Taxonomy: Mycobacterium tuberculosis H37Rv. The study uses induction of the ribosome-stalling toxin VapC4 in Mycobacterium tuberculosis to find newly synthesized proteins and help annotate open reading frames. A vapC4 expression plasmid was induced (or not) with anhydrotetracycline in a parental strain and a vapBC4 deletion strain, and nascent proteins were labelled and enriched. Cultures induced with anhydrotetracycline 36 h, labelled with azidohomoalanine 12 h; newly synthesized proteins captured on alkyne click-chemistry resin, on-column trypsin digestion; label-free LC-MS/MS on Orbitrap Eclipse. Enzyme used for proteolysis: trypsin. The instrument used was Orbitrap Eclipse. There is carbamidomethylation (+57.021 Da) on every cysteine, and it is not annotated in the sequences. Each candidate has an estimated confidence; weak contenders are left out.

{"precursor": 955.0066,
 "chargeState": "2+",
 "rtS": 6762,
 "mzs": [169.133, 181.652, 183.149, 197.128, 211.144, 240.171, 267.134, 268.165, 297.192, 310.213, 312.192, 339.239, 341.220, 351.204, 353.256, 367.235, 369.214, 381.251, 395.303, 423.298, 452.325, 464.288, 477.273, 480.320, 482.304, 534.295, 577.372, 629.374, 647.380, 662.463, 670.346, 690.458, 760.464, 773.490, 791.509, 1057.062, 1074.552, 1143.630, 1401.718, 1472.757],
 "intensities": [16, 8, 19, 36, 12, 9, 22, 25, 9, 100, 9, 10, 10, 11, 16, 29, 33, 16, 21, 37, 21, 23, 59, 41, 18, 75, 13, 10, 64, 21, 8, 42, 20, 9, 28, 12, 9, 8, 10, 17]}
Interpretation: GGPILAEEAVEDVFPLPR
Est. probability: 60%
Could also be: something unlisted (40%)
Neutral mass: 1907.999 Da
Identified fragments: 482.30: y4 | 629.37: y5